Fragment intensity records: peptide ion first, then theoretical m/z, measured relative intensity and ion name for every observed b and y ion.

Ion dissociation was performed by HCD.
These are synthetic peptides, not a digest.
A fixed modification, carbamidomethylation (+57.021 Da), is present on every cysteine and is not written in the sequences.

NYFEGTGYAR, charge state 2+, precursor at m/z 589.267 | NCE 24
> 175.119 / 2 [y1]
> 246.156 / 3 [y2]
> 278.114 / 39 [b2]
> 377.180 / 1 [y7^2]
> 409.219 / 2 [y3]
> 425.182 / 28 [b3]
> 450.714 / 6 [y8^2]
> 466.241 / 9 [y4]
> 532.246 / 5 [y9^2]
> 554.225 / 5 [b4]
> 567.289 / 5 [y5]
> 611.246 / 1 [b5]
> 624.310 / 43 [y6]
> 712.294 / 1 [b6]
> 753.353 / 52 [y7]
> 900.421 / 100 [y8]
> 1003.416 / 1 [b9]
> 1063.484 / 1 [y9]

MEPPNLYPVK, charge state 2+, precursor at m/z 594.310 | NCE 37
> 147.113 / 60 [y1]
> 246.181 / 8 [y2]
> 261.090 / 36 [b2]
> 343.234 / 66 [y3]
> 415.742 / 48 [y7^2]
> 464.269 / 100 [y8^2]
> 506.297 / 25 [y4]
> 619.381 / 9 [y5]
> 733.424 / 20 [y6]
> 830.477 / 78 [y7]
> 927.530 / 66 [y8]

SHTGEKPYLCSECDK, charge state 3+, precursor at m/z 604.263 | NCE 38
> 147.113 / 11 [y1]
> 225.098 / 100 [b2]
> 262.140 / 10 [y2]
> 326.146 / 12 [b3]
> 369.182 / 1 [b7^2]
> 383.167 / 2 [b4]
> 399.641 / 1 [y6^2]
> 422.170 / 24 [y3]
> 450.714 / 1 [b8^2]
> 512.210 / 7 [b5]
> 551.213 / 8 [y4]
> 586.242 / 4 [y9^2]
> 638.245 / 22 [y5]
> 640.305 / 4 [b6]
> 650.289 / 4 [y10^2]
> 743.321 / 1 [y12^2]
> 793.845 / 3 [y13^2]
> 798.276 / 36 [y6]
> 900.421 / 1 [b8]
> 911.360 / 23 [y7]
> 1013.505 / 1 [b9]
> 1074.423 / 11 [y8]
> 1171.476 / 30 [y9]
> 1299.571 / 1 [y10]

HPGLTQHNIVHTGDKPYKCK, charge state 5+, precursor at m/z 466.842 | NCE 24
> 147.113 / 2 [y1]
> 235.119 / 8 [b2]
> 292.140 / 1 [b3]
> 307.143 / 3 [y2]
> 317.669 / 2 [b6^2]
> 348.181 / 6 [y5^2]
> 366.187 / 3 [y9^3]
> 386.198 / 4 [b7^2]
> 405.224 / 3 [b4]
> 411.873 / 5 [y10^3]
> 412.220 / 13 [b11^3]
> 412.228 / 13 [y6^2]
> 443.220 / 8 [b8^2]
> 444.896 / 2 [y11^3]
> 445.902 / 2 [b12^3]
> 482.590 / 1 [y12^3]
> 498.253 / 6 [y8^2]
> 499.762 / 12 [b9^2]
> 503.252 / 4 [b14^3]
> 506.272 / 3 [b5]
> 520.605 / 6 [y13^3]
> 545.950 / 2 [b15^3]
> 548.776 / 21 [y9^2]
> 549.296 / 100 [b10^2]
> 566.291 / 17 [y14^3]
> 578.301 / 3 [b16^3]
> 598.302 / 2 [y4]
> 617.306 / 7 [y10^2]
> 634.331 / 4 [b6]
> 642.660 / 2 [y16^3]
> 666.840 / 4 [y11^2]
> 695.354 / 4 [y5]
> 699.362 / 4 [y18^3]
> 723.382 / 1 [y12^2]
> 780.404 / 2 [y13^2]
> 1096.546 / 1 [y9]

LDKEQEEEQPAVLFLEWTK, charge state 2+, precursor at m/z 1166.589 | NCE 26
> 248.160 / 7 [y2]
> 434.240 / 27 [y3]
> 486.256 / 9 [b4]
> 563.282 / 12 [y4]
> 676.366 / 23 [y5]
> 743.357 / 23 [b6]
> 823.435 / 28 [y6]
> 872.400 / 9 [b7]
> 936.519 / 39 [y7]
> 1001.442 / 31 [b8]
> 1052.533 / 33 [y17^2]
> 1129.501 / 68 [b9]
> 1203.677 / 100 [y10]
> 1331.736 / 10 [y11]
> 1396.659 / 27 [b12]
> 1460.778 / 13 [y12]
> 1509.743 / 11 [b13]
> 1656.812 / 7 [b14]